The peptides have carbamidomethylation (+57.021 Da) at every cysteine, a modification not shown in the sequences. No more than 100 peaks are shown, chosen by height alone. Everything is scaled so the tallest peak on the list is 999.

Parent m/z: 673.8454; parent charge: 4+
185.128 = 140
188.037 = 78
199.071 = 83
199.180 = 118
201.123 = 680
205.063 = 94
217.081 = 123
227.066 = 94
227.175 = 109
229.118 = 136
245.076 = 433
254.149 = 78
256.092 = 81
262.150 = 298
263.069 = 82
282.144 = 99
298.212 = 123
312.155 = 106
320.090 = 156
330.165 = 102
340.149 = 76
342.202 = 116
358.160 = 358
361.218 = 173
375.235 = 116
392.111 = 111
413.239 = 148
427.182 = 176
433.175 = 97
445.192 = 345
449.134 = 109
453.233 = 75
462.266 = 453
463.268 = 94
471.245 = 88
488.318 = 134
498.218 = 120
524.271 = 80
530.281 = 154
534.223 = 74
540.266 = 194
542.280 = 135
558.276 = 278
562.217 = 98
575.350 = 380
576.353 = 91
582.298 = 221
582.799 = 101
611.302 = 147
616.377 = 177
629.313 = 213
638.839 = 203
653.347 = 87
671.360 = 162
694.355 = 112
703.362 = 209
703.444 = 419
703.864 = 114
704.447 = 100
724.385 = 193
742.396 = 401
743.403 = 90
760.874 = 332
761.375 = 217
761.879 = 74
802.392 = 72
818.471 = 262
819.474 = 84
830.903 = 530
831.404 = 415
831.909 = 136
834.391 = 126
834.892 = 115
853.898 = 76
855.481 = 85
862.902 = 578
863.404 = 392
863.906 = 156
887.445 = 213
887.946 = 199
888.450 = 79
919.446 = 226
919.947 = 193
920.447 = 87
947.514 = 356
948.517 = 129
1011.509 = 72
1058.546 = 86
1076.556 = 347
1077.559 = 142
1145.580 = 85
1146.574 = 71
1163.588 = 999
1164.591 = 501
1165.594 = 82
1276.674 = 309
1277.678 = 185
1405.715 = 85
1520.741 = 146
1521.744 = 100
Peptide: SLQ[Deamidated]DIIAILGM[Oxidation]DELSEEDKLTVSR (very strong)
Mods: deamidation on Q3 and oxidation on M11; Bond coverage: 21 of 23; Protein match: ATP synthase F(1) complex catalytic subunit beta, mitochondrial (Atp5f1b, P56480); Residues: 433-456; Protein's organism: Mus musculus; Neutral mass: 2691.352 Da; Stretches of unproven order: S1-L2, S23-R24
Marked peaks: 185.128 = int IA; 199.071 = int SE-H2O; 199.180 = int II-CO; 201.123 = b2; 205.063 = int GM[Oxidation]; 217.081 = int SE; 227.175 = int II; 229.118 = int DI; 245.076 = int Q[Deamidated]D; 262.150 = y2; 263.069 = int M[Oxidation]D; 298.212 = int IIA; 312.155 = b3-H2O; 320.090 = int GM[Oxidation]D; 330.165 = b3; 342.202 = int DII; 358.160 = int LQ[Deamidated]D; 361.218 = y3; 392.111 = int M[Oxidation]DE; 413.239 = int DIIA; 427.182 = b4-H2O; 433.175 = int LGM[Oxidation]D; 445.192 = b4; 449.134 = int GM[Oxidation]DE; 462.266 = y4; 463.268 = y4 13C; 471.245 = int LQ[Deamidated]DI; 530.281 = a5; 540.266 = b5-H2O; 558.276 = b5; 575.350 = y5; 576.353 = y5 13C; 582.298 = y10++; 582.799 = y10++ 13C; 638.839 = y11++; 653.347 = b6-H2O; 671.360 = b6; 694.355 = y12-H2O++; 703.362 = y12++; 703.444 = y6; 703.864 = y12++ 13C; 704.447 = y6 13C; 724.385 = b7-H2O; 742.396 = b7; 743.403 = b7 13C; 760.874 = y13++; 761.375 = y13++ 13C; 761.879 = y13++ 13C2; 802.392 = y14-CH4SO++; 818.471 = y7; 819.474 = y7 13C; 830.903 = y15-CH4SO++; 831.404 = y15-CH4SO++ 13C; 831.909 = y15-CH4SO++ 13C2; 834.391 = y14++; 834.892 = y14++ 13C; 853.898 = y15-H2O++; 855.481 = b8; 862.902 = y15++; 863.404 = y15++ 13C; 863.906 = y15++ 13C2; 887.445 = y16-CH4SO++; 887.946 = y16-CH4SO++ 13C; 888.450 = y16-CH4SO++ 13C2; 919.446 = y16++; 919.947 = y16++ 13C; 920.447 = y16++ 13C2; 947.514 = y8; 948.517 = y8 13C; 1011.509 = y18++; 1058.546 = y9-H2O; 1076.556 = y9; 1077.559 = y9 13C; 1145.580 = y10-H2O; 1146.574 = y10-H2O 13C; 1163.588 = y10; 1164.591 = y10 13C; 1165.594 = y10 13C2; 1276.674 = y11; 1277.678 = y11 13C; 1405.715 = y12; 1520.741 = y13; 1521.744 = y13 13C

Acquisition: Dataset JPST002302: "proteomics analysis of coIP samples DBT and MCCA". The sample analysed here came from Mus musculus. Sample details: genotype: wild type; treatment: IgG control pull-down. Enzymatic digestion was performed using trypsin. Fragment spectra were generated by HCD and measured on Q Exactive.